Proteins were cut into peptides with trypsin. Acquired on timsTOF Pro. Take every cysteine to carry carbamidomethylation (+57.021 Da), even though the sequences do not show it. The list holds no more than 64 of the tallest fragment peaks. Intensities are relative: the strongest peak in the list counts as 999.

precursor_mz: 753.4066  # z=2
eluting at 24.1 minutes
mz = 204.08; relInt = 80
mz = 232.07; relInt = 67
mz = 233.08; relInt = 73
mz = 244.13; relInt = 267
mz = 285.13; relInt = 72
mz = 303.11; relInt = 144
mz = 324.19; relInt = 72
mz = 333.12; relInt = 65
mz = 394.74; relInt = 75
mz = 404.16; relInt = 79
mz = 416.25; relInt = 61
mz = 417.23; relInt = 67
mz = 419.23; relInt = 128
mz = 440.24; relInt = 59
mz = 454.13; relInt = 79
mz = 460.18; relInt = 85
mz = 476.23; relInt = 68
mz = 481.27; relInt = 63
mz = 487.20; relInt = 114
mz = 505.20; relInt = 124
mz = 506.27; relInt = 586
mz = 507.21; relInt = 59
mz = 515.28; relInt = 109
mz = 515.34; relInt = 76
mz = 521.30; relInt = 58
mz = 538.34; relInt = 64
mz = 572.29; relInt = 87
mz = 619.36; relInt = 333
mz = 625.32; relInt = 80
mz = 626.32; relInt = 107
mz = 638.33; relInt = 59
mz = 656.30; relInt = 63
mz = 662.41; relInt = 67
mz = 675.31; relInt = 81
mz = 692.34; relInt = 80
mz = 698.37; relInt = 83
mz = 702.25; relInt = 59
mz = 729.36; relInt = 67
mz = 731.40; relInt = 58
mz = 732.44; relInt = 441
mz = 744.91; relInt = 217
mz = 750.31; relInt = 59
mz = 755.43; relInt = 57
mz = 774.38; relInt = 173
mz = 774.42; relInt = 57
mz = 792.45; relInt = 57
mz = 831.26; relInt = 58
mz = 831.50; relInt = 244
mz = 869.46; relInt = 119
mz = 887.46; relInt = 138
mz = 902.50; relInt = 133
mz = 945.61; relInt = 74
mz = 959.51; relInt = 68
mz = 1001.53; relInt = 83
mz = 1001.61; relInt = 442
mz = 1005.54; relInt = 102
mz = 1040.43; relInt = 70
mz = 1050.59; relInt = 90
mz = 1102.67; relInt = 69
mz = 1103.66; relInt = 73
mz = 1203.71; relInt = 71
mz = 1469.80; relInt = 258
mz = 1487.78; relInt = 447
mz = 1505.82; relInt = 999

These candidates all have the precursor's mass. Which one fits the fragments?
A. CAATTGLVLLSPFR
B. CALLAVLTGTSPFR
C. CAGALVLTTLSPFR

(A)

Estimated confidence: 99%
Peak annotations: 204.08 (a2), 232.07 (b2), 244.13 (int AAT), 303.11 (b3), 404.16 (b4), 419.23 (y3), 487.20 (b5-H2O), 505.20 (b5), 506.27 (y4), 619.36 (y5), 675.31 (b7), 732.44 (y6), 744.91 (precursor-NH3++), 774.38 (b8), 831.50 (y7), 869.46 (b9-H2O), 887.46 (b9), 1001.61 (y9), 1102.67 (y10), 1203.71 (y11)